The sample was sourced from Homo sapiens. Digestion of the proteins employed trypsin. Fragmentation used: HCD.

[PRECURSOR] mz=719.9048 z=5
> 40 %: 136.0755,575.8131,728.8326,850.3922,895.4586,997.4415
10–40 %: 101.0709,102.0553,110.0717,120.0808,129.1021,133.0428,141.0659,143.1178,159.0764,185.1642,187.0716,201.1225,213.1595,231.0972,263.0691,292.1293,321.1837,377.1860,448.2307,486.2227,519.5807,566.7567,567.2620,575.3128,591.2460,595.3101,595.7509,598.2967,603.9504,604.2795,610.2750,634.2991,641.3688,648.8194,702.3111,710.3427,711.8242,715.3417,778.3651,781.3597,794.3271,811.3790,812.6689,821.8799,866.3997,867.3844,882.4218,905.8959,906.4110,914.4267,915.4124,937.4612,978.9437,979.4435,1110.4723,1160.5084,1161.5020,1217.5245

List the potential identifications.
  ADSGRFFTDYGC(+57.02)DM(+15.99)EQGSVC(+57.02)TYHPGAVHC(+57.02)VR	firm

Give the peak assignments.
y15++ 850.3922, Y immonium 136.0755, y12++ 728.8326, y8+ 895.4586, b9+ 997.4415, y8++ 448.2307, y13++ 778.3651, b2+ 187.0716, F immonium 120.0808, y16++ 914.4267, y15+++ 567.2620, y14++ 821.8799, C(cam) immonium 133.0428, b9-H2O+ 979.4435, H immonium 110.0717, Q immonium 101.0709, y11++ 648.8194, E immonium 102.0553, a2+ 159.0764, b6+ 634.2991, b10+ isotope 1161.5020, b10+ 1160.5084, y16-NH3++ 905.8959, b7+ 781.3597, b8+ 882.4218, b11+ 1217.5245, y10++ 598.2967, y17++ 978.9437, internal DM(+15.99) 263.0691, y12+++ 486.2227, y21+++ 812.6689